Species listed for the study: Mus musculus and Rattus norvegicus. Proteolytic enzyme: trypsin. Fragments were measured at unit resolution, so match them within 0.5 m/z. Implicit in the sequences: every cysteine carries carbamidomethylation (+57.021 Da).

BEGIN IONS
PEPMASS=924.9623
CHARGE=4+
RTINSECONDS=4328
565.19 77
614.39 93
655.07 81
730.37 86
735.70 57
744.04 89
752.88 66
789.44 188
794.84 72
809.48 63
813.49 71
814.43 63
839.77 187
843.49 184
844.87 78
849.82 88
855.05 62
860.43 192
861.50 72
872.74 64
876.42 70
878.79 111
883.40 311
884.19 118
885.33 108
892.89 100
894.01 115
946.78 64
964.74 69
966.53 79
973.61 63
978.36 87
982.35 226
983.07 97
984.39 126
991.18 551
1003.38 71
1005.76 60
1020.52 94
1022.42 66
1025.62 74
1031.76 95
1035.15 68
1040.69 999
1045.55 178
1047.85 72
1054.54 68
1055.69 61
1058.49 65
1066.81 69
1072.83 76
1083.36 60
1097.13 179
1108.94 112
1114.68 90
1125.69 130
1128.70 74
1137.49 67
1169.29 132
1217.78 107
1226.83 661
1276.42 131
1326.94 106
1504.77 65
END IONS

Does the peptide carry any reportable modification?
Yes. To report: oxidation on M26.

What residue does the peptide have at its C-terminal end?
Residue: lysine (K).

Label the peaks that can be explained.
b6-NH3: 730.37
y13++: 789.44
b7-NH3: 843.49
b16-H2O++: 849.82
b7: 860.43
b7 M+1: 861.50
y7: 883.40
b18++: 966.53
y27+++: 984.39
y17++: 991.18
y18++: 1040.69
b9: 1045.55
y19++: 1097.13
y30+++: 1114.68
y20++: 1125.69
y21++: 1169.29
y22-H2O++ or a11: 1217.78
y22++: 1226.83
y23++: 1276.42
y24++: 1326.94
b14: 1504.77

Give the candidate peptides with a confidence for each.
- LNQYDLLGQTVDSGIVQSSTGEYVVM[Oxidation]TTHFHLK, probability 98%

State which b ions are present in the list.
b7, b9, b14 and b18.

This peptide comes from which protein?
Gamma-aminobutyric acid receptor subunit alpha-1 (Gabra1, P62812, Mus musculus), residues 214 to 246.

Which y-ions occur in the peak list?
y7, y13, y17, y18, y19, y20, y21, y22, y23, y24, y27 and y30.

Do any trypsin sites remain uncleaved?
Zero missed sites.